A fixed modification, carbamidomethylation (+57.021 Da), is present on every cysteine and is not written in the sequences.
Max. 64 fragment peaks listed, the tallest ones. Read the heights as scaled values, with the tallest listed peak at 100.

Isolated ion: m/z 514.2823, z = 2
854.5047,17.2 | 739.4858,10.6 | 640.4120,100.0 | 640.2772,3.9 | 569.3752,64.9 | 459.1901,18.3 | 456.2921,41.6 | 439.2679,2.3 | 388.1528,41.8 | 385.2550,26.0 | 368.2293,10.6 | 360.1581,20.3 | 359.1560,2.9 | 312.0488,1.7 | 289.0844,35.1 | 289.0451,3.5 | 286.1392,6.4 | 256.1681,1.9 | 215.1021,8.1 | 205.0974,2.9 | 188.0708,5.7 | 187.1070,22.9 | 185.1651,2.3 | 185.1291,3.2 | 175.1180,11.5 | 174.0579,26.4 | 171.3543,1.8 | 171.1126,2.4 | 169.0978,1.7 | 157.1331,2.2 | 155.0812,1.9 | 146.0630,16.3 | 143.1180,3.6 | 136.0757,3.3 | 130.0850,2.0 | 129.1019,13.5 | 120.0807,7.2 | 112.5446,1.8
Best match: [+42.0106]-MDVALAPLR
Confidence: confident, 99%
Modified residues: acetylation on the N-terminus
Elemental formula: C45H78N12O13S
Error: -3.1 ppm
Cleavages seen: 7 of 8
From protein: PRA1 family protein (Arl6ip5, G3GS61)
Residues: 1-9
Organism: Cricetulus griseus
Observed mass: 1026.550 Da
Residues the ladder does not order: P7-L8
Explained peaks: 143.1180 -> internal-VA-CO, 146.0630 -> a1, 157.1331 -> internal-AL-CO, 169.0978 -> internal-AP, 171.1126 -> internal-VA, 174.0579 -> b1, 175.1180 -> y1, 185.1291 -> internal-AL, 187.1070 -> internal-DV-CO, 215.1021 -> internal-DV, 286.1392 -> internal-DVA, 289.0844 -> b2, 360.1581 -> a3, 368.2293 -> y3-NH3, 385.2550 -> y3, 388.1528 -> b3, 439.2679 -> y4-NH3, 456.2921 -> y4, 459.1901 -> b4, 569.3752 -> y5, 640.4120 -> y6, 739.4858 -> y7, 854.5047 -> y8

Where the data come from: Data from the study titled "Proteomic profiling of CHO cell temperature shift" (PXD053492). Organism of origin: Cricetulus griseus. The sample: strain: CHO-K1 (monoclonal antibody producing); material: cells; medium: SFM-II; treatment: temperature shift to 31 °C. Enzyme used for proteolysis: trypsin. Fragmentation: HCD; instrument: Orbitrap Eclipse.